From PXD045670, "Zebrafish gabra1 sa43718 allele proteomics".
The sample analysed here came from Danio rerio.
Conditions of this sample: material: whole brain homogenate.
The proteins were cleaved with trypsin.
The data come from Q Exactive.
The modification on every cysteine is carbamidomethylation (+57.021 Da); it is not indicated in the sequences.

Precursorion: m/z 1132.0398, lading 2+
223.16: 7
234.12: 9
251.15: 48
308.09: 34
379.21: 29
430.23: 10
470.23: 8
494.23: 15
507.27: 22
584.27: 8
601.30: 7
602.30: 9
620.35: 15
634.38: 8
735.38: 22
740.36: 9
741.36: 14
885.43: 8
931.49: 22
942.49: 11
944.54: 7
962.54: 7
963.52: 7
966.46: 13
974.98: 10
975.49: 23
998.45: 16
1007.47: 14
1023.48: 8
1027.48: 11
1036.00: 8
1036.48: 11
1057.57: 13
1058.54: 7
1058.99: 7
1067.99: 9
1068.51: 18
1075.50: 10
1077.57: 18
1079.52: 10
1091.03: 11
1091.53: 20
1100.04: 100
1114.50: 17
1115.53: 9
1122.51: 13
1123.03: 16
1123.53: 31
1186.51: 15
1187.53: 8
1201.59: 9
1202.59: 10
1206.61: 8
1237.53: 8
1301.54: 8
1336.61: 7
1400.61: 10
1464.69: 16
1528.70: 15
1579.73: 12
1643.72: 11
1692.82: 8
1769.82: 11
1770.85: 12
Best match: LHQQIDKVDEERYDM[+15.9949]EAK
Certainty: 99%
Competing matches: -
Molecular formula: C95H151N27O35S; Precursor mass error: +2.8 ppm; Matched intensity: 57%; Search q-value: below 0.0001; Species: Danio rerio; Neutral mass: 2262.065 Da; Residues the ladder does not order: E11-D14, M15-E16
Annotated peaks:
m/z 1100.04: precursor-CH4SO^2
m/z 251.15: b2
m/z 1123.53: precursor-NH3^2
m/z 379.21: b3
m/z 735.38: b6
m/z 507.27: b4
m/z 1077.57: b9
m/z 998.45: y16-NH3^2
m/z 1123.03: precursor-H2O^2
m/z 1464.69: y12-CH4SO
m/z 1528.70: y12
m/z 1186.51: y9
m/z 494.23: y4
m/z 620.35: b5
m/z 1122.51: y9-CH4SO
m/z 1579.73: y13-CH4SO
m/z 1643.72: y13
m/z 1769.82: b14
m/z 1075.50: y17^2
m/z 1400.61: y11
m/z 430.23: y4-CH4SO
m/z 1206.61: b10
m/z 1301.54: y10
m/z 1237.53: y10-CH4SO
m/z 1692.82: y14-CH4SO
m/z 1023.48: b16^2
m/z 885.43: b14^2
m/z 1058.99: b17^2
m/z 944.54: b8-H2O
m/z 223.16: a2
m/z 962.54: b8